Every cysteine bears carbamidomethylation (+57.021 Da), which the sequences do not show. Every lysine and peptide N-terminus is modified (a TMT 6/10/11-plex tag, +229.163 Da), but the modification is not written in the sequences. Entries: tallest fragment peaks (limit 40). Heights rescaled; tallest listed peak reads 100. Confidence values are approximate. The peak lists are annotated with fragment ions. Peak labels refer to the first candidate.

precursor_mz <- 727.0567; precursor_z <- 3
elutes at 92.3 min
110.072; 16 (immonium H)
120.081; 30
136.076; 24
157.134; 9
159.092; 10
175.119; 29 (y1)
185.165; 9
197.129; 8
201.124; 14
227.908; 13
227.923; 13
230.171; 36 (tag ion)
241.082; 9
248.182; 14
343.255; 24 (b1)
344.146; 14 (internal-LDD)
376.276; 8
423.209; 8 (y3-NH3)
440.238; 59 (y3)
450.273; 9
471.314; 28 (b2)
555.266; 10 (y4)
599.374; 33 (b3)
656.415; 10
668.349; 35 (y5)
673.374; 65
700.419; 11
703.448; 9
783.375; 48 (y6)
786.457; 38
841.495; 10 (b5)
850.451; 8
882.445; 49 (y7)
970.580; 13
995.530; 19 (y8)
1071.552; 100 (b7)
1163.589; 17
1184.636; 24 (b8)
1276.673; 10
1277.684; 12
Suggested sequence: LQQELDDLLVDLDHQR [0.99]
Mods: only the fixed ones | Molecular formula: C91[13C]4H156N25[15N]O32 | Explained intensity: 60% | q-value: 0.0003 | Observed mass: 2178.148 Da | Order taken from the database: E4-L5, H14-Q15

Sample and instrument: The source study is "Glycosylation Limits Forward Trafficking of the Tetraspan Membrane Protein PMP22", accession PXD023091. Source organism: Homo sapiens. Sample details: strain: HEK293; material: cell lysate; treatment: anti-myc co-immunoprecipitation (PMP22 bait); extract: anti-myc immunoprecipitate; method: TMT 6-plex, MudPIT LC-MS/MS. Peptides were produced with trypsin as the protease. Method used for fragmentation: HCD.